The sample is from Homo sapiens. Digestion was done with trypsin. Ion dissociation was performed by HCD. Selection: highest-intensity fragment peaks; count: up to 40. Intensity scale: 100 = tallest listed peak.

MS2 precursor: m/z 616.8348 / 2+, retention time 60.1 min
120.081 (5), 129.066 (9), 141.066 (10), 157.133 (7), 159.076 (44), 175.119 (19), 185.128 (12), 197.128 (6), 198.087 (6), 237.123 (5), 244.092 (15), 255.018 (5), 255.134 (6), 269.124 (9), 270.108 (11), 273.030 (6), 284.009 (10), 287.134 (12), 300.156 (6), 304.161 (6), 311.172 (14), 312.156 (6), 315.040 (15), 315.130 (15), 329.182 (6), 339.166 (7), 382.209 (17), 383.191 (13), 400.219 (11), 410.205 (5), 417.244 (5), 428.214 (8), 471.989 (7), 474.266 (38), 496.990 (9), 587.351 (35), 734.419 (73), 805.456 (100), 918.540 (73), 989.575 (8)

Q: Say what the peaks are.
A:
- immonium F, 120.081
- b2+, 129.066
- internal-AL-CO, 157.133
- y1+, 175.119
- internal-AL, 185.128
- b3+, 244.092
- y2-NH3+, 287.134
- internal-N[Deamidated]AL, 300.156
- y2+, 304.161
- b4+, 315.130
- y3-NH3+, 400.219
- b5-H2O+, 410.205
- y3+, 417.244
- b5+, 428.214
- y4+, 474.266
- y5+, 587.351
- y6+, 734.419
- y7+, 805.456
- y8+, 918.540
- y9+, 989.575

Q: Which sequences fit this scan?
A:
#1 AGN[Deamidated]ALAFLGLER, probability 99%

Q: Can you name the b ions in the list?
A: b2, b3, b4 and b5.

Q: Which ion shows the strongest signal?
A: m/z 805.456 corresponds to y7+, i.e. the last 7 residues (AFLGLER), charge 1+.

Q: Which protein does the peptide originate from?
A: 2-amino-3-carboxymuconate-6-semialdehyde decarboxylase (ACMSD, Q8TDX5), residues 321 to 332.

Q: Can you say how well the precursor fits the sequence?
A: The expected m/z is 616.8353, making the error -0.8 ppm.